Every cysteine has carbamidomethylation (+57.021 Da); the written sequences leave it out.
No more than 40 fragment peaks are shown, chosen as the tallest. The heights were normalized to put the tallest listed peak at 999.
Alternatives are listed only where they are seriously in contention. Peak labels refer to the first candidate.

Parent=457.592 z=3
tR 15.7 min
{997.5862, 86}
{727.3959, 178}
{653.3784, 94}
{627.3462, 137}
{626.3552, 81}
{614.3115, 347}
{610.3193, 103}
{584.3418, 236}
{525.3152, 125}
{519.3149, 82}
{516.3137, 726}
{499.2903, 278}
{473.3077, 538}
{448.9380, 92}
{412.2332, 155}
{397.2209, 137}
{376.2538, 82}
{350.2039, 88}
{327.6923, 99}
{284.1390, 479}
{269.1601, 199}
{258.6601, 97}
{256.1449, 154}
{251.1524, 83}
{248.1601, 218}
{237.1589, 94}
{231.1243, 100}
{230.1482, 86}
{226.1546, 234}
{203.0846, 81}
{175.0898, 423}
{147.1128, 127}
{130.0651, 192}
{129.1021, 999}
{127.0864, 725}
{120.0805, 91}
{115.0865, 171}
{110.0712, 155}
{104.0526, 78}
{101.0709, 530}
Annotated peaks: y1 +K 147.1128, y2 +T 248.1601, y4 +PK(carb) 516.3137, y4^2+ 258.6601, b2 +AM 203.0846, b5 +KPW 614.3115, b6 +I 727.3959, y1-H2O 129.1021, y2-H2O 230.1482, y4-NH3 499.2903, y5-H2O 626.3552, y5-NH3 627.3462, a2 175.0898, PWI internal 397.2209, KPW internal 412.2332, KPWI internal 525.3152, imm Q 101.0709, imm M 104.0526
Candidates, best first:
* AMKPWIQPK(carb)TK, 90%
PTMs: carbamylation on K9; Elemental formula: C63H103N17O15S; Monoisotopic mass: 1369.7540 Da; Bond coverage: 6 of 10; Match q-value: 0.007; Protein: Alpha-S2-casein (CSN1S2, P02663); Location: 204-214; Taxon: Bos taurus; Residues whose order the peaks leave open: A1-M2, K3-W5, P8-K9

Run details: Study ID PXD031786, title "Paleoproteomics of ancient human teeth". In terms of species, the sample is from Homo sapiens. Sample details: material: ancient tooth. Digestion enzyme: trypsin. MS/MS acquired on Orbitrap Exploris 480.